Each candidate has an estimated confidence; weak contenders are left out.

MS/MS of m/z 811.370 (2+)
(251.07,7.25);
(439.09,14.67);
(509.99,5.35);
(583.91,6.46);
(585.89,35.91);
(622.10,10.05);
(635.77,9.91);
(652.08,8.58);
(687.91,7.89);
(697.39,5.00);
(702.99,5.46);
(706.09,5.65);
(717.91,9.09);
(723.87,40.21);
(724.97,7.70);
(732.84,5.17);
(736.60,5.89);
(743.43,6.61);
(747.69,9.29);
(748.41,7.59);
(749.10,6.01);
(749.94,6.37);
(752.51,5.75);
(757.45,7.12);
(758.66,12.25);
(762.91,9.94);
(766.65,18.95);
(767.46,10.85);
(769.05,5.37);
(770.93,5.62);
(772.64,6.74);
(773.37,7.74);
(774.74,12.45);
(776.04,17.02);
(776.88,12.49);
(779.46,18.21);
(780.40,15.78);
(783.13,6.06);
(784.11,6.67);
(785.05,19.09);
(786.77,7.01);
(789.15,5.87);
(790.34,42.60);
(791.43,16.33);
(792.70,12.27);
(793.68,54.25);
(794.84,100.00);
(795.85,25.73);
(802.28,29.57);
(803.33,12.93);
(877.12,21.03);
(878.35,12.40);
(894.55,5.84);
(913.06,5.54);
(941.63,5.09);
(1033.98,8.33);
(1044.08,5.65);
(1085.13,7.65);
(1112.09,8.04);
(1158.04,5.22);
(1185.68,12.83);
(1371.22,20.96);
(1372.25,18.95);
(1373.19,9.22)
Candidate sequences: {"HISTAGMEASGTSNMK": "25%"}
Measured neutral mass: 1620.725 Da
Fragment ions: y7 = 723.87, precursor-H2O++ = 802.28, y14 = 1371.22, y14 iso1 = 1372.25, b4 = 439.09, y11 = 1112.09, y7 iso1 = 724.97, b2 = 251.07, y7-H2O = 706.09, b5 = 509.99

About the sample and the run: Cleaved with trypsin. Fragmented using CID. Expect fragment mass errors of up to 0.5 m/z.